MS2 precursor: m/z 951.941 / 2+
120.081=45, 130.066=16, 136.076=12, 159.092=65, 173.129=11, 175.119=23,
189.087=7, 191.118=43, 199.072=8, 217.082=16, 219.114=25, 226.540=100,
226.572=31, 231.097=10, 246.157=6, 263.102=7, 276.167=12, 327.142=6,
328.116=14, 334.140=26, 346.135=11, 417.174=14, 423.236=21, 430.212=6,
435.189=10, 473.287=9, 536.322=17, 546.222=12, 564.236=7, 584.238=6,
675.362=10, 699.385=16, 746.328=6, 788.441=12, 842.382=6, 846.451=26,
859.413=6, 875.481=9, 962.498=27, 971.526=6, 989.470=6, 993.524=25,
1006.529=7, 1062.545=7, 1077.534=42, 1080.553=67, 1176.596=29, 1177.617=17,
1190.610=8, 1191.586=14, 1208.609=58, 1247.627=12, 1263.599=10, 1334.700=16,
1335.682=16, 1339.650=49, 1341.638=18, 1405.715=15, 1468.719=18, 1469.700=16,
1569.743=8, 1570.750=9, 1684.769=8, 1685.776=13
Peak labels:
  120.081 imm(F)
  136.076 imm(Y)
  175.119 y1
  189.087 internal DT-CO
  191.118 a2
  199.072 internal DT-H2O
  217.082 internal DT
  219.114 b2
  231.097 internal TE
  263.102 internal FD
  276.167 y2
  334.140 b3
  417.174 b4-H2O
  423.236 y3
  435.189 b4
  536.322 y4
  546.222 b5-H2O
  564.236 b5
  699.385 y5
  846.451 y6
  993.524 y7
  1062.545 y8-H2O
  1080.553 y8
  1190.610 y9-H2O
  1191.586 y9-NH3
  1208.609 y9
  1339.650 y10
  1569.743 y12
  1570.750 y12+i
  1684.769 y13
  1685.776 y13+i
Match: AFDTEMQSFFYLFTR
Chance of being right: 0.99
Modifications: none; Monoisotopic mass: 1901.8658 Da; Intensity explained: 52%; Precursor neutral mass: 1901.867 Da

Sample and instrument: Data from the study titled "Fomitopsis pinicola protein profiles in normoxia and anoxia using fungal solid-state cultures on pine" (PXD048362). Sample organism: Fomitopsis pinicola. Cleaved with trypsin. Spectra from Orbitrap Exploris 480.